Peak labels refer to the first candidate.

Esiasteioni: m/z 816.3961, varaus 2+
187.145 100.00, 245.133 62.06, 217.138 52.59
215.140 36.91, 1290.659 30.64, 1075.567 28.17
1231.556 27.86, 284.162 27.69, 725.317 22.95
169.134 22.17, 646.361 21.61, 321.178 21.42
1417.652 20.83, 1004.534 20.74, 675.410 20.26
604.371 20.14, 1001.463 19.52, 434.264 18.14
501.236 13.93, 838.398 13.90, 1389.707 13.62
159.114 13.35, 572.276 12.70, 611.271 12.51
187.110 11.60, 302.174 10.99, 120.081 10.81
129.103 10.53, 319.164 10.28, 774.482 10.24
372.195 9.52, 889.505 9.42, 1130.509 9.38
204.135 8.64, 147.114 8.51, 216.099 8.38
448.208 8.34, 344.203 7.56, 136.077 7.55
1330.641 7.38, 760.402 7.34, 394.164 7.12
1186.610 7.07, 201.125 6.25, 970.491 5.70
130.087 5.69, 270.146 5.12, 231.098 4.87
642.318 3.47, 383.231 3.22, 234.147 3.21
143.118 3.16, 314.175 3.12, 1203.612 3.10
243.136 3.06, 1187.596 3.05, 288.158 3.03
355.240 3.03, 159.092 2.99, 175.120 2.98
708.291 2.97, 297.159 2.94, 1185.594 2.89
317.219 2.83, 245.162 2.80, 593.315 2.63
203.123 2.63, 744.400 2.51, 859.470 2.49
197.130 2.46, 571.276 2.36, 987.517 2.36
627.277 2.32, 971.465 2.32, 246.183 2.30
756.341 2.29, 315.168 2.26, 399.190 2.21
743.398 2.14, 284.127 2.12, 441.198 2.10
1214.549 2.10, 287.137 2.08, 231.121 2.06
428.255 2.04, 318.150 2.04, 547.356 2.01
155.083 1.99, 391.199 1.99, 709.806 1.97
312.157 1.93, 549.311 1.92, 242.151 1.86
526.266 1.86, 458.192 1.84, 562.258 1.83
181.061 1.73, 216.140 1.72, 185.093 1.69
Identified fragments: 147.114 = y1 | 204.135 = y2 | 319.164 = y3 | 448.208 = y4 | 611.271 = y5 | 725.317 = y6 | 838.398 = y7 | 1001.463 = y8 | 501.236 = y8^2 | 1130.509 = y9 | 1231.556 = y10 | 1330.641 = y11 | 1417.652 = y12 | 215.140 = b2 | 302.174 = b3 | 129.103 = y1-H2O | 130.087 = y1-NH3 | 187.110 = y2-NH3 | 708.291 = y6-NH3 | 197.130 = b2-H2O | 284.162 = b3-H2O | 383.231 = b4-H2O | 187.145 = a2 | 201.125 = internal IS | 231.098 = internal TE | 270.146 = internal SVT-H2O | 288.158 = internal SVT | 391.199 = internal YLN | 394.164 = internal TEY | 136.077 = imm(Y)
Hits:
1. TISVTEYLNYEDGK (almost certain)
Share of listed intensity explained: 44%
Measured neutral mass: 1630.778 Da

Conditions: Sample source (organism): Arabidopsis thaliana. Experimental condition: strain: Col-0; genotype: wild type; material: seedlings (cotyledons); treatment: lincomycin; time: 6 days after sowing; extract: soluble protein fraction. Digest: trypsin. Note that the instrument was Q Exactive.